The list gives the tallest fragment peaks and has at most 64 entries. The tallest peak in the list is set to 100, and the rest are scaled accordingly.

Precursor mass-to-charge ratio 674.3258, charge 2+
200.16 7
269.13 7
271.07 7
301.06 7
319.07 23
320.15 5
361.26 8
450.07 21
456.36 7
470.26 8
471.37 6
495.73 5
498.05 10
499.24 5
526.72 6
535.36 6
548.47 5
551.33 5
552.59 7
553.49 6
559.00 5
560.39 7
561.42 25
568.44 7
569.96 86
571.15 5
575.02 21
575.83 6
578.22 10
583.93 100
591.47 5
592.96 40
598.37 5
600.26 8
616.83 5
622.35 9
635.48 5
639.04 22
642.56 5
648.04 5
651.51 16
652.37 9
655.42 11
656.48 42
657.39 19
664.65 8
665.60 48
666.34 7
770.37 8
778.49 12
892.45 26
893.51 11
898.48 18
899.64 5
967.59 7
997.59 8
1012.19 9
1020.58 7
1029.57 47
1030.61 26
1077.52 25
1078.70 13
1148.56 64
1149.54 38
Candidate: AKAGQNVTQMHY, secure, 99%
Chemical formula: C57H90N18O18S
Matched intensity: 56%
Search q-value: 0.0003
Protein: Phosphomethylpyrimidine synthase (thiC, P45740)
Residues: 126-137
Specificity: one end was not made by the enzyme
Annotated peaks:
200.16  b(2)
271.07  b(3)
301.06  y(2)-H2O
319.07  y(2)
450.07  y(3)
456.36  b(5)
575.02  y(10)++ or b(11)-H2O++
578.22  y(4)
583.93  b(11)++
639.04  y(11)++
665.60  parent-H2O++
770.37  b(8)
778.49  y(6)
892.45  y(7)
893.51  y(7) 13C
898.48  b(9)
899.64  b(9) 13C
1020.58  y(8)
1029.57  b(10)
1030.61  b(10) 13C
1077.52  y(9)
1078.70  y(9) 13C
1148.56  y(10)
1149.54  y(10) 13C

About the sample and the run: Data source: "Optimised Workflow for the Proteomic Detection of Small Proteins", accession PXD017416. Species sampled: Bacillus subtilis subsp. subtilis str. 168. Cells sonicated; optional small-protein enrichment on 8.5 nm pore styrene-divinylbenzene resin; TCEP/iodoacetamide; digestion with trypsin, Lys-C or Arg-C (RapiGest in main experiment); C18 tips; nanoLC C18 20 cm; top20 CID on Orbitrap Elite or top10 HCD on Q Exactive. The sample: strain: 168 trp+; material: cells (intracellular proteins); extract: Arg-C digest; method: LTQ Orbitrap Elite, CID. Digestion was done with trypsin. MS2 fragmentation method: CID. Fragments were measured at unit resolution, so match them within 0.5 m/z.